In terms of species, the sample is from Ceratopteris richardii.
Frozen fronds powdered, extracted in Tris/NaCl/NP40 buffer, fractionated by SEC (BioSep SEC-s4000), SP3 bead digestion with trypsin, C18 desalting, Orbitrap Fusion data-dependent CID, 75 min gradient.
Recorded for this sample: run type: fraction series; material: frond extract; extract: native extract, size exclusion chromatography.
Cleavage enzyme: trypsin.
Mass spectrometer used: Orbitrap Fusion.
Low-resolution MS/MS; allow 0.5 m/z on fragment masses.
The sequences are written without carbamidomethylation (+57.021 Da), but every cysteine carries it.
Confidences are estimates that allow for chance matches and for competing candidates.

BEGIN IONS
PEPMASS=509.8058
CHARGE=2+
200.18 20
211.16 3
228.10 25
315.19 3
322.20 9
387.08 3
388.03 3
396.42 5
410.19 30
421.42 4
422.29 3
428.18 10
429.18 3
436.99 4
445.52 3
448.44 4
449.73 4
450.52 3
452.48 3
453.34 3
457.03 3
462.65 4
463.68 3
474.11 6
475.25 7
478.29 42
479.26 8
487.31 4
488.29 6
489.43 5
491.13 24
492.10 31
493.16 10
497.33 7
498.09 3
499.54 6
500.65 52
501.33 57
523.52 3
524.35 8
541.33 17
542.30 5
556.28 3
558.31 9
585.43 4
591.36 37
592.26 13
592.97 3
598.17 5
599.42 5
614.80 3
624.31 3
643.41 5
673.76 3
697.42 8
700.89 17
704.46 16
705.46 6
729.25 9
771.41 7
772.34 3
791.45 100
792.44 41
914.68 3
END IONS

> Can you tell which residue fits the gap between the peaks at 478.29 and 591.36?
Observed difference: 113.07. Matching residue: leucine or isoleucine (L/I). Residue mass: 113.08.

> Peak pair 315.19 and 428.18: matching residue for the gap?
Measured gap 112.99 versus residue mass 113.08: a match to leucine or isoleucine (L/I).

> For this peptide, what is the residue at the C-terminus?
Arginine, i.e. R.

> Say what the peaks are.
322.20 -> y2 +FR, 478.29 -> y4 +GV, 591.36 -> y5 +L, 704.46 -> y6 +I, 791.45 -> y7 +S, 228.10 -> b2 +NL, 315.19 -> b3 +S, 428.18 -> b4 +I, 541.33 -> b5 +L, 697.42 -> b7 +GV, 211.16 -> b2-NH3, 410.19 -> b4-H2O, 524.35 -> b5-NH3, 200.18 -> a2, 500.65 -> precursor-H2O++, 429.18 -> b4 isotope, 479.26 -> y4 isotope, 542.30 -> b5 isotope, 592.26 -> y5 isotope, 705.46 -> y6 isotope, 792.44 -> y7 isotope

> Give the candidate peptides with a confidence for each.
NLSILGVFR
Estimated confidence: very strong

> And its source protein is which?
acetyl-CoA C-acyltransferase (KP509_09G065900, A0A8T2U218), residues 309 to 317.

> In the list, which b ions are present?
b2, b3, b4, b5 and b7.

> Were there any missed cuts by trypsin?
It has none.

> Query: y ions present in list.
y2, y4, y5, y6 and y7.